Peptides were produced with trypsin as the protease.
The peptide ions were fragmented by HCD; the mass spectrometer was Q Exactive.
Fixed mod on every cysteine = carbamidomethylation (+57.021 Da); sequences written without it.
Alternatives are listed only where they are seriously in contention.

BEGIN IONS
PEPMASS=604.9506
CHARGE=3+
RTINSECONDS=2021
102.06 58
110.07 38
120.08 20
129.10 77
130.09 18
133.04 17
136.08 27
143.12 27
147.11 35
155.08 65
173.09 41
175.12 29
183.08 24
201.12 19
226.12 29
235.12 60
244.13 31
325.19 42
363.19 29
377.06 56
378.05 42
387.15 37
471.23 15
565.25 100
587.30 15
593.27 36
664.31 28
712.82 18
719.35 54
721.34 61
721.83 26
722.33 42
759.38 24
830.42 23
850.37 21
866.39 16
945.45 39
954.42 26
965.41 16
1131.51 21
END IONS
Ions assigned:
147.11 y1 +K
363.19 y3 +SE
565.25 y5 +SD
664.31 y6 +V
721.34 y7 +G
850.37 y8 +E
965.41 y9 +D
721.83 y14 2+
129.10 y1-H2O
130.09 y1-NH3
712.82 y14-H2O 2+
183.08 b2-H2O
587.30 b6-H2O
759.38 b8-H2O
830.42 b9-H2O
945.45 b10-H2O
1131.51 b12-H2O
102.06 a1
173.09 a2
226.12 int TAA-H2O
235.12 int PH
244.13 int TAA
387.15 int AADE
593.27 int PHTAAD
110.07 imm(H)
722.33 y14 2+ isotope
Top hit: EAGLPHTAADEGVSDSEK
Probability: 90%
Alternatives: none in contention
Modifications: none
Molecular formula: C74H117N21O32
Monoisotopic mass: 1811.8174 Da
Error: +7.0 ppm
Explained intensity: 68%
Bond coverage: 8 of 17
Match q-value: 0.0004
Observed mass: 1811.830 Da
Residues the ladder does not order: E1-L4, P5-A9, S14-D15, S16-E17